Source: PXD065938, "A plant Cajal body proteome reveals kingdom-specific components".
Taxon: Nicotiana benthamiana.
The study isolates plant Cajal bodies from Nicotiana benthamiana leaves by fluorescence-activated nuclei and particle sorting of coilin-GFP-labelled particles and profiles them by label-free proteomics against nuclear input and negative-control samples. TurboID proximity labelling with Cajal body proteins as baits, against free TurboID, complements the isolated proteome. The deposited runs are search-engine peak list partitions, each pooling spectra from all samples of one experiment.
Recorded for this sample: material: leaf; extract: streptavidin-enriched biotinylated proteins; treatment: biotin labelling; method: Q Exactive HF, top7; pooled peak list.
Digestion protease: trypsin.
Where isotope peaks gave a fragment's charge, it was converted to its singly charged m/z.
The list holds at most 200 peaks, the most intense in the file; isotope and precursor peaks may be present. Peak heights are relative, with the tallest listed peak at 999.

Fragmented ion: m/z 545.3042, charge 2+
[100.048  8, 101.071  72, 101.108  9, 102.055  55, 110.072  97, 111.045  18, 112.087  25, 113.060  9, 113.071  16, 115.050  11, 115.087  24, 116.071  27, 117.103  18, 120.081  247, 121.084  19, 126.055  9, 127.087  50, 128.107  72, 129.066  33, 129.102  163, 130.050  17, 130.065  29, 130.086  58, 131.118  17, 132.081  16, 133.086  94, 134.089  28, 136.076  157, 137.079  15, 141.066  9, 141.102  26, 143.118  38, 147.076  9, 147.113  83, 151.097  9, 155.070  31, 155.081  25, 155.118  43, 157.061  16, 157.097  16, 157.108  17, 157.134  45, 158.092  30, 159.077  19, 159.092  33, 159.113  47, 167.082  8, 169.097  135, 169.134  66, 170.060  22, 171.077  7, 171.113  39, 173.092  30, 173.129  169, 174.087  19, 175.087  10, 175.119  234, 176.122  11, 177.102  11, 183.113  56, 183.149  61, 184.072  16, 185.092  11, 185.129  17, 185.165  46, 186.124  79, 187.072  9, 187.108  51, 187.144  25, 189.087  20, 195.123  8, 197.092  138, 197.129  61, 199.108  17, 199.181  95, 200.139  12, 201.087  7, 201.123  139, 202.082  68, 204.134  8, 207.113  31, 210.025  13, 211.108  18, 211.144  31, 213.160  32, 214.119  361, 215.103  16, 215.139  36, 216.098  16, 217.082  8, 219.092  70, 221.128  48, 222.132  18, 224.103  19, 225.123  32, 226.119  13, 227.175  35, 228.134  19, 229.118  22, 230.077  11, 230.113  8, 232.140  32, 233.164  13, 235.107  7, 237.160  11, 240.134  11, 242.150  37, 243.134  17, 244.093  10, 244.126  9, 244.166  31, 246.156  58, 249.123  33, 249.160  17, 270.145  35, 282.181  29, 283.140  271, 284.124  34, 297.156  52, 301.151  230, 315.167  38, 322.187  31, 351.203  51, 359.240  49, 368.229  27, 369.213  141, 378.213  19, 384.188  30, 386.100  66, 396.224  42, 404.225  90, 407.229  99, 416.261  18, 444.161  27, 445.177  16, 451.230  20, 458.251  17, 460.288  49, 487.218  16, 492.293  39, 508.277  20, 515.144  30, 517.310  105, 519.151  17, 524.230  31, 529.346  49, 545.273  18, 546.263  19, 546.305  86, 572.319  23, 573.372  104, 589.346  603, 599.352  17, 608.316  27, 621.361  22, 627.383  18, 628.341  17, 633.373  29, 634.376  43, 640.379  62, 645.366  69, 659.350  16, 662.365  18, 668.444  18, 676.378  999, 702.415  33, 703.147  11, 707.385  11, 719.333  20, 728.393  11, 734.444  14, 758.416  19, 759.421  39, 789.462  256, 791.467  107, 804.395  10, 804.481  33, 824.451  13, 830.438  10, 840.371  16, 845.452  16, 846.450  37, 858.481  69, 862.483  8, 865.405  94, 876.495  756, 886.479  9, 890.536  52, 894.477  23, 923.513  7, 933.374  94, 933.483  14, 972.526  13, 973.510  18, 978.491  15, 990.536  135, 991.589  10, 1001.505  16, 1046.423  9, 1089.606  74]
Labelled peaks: 676.38: y6+ | 876.50: y8+ | 589.35: y5+ | 214.12: b2+ | 283.14: b3-H2O+ | 789.46: y7+ | 120.08: immonium F | 175.12: y1+ | 301.15: b3+ | 173.13: int SI-CO | 201.12: int SI | 197.09: b2-NH3+ | 990.54: y9+ | 186.12: a2+ | 1089.61: p+ | 858.48: y8-H2O+ | 202.08: int NS | 183.11: int SI-H2O | 297.16: int NSI-H2O | 127.09: int PG-CO | 396.22: b4-H2O+ | 492.29: y4+ | 171.11: int GL | 143.12: int GL-CO | 315.17: int NSI | 284.12: b3-NH3+ | 322.19: y2+ | 158.09: y1-NH3+ | 155.08: int PG | 112.09: immonium R-NH3 | 572.32: y5-NH3+ | 121.08: immonium F isotope | 174.09: int NS-CO | 973.51: y9-NH3+ | 157.11: y1-H2O+ | 184.07: int NS-H2O | 157.10: int SP-CO | 659.35: y6-NH3+ | 972.53: y9-H2O+ | 185.09: int SP | 176.12: y1+ isotope | 167.08: int SP-H2O
Putative peptide: VNSISPGLFR (confidence 99%)
Mods: none | Molecular formula: C49H80N14O14 | Monoisotopic mass: 1088.5978 Da | Mass error: -3.7 ppm | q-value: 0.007 | Measured neutral mass: 1088.594 Da | Order not fixed by the main ion series: G7-L8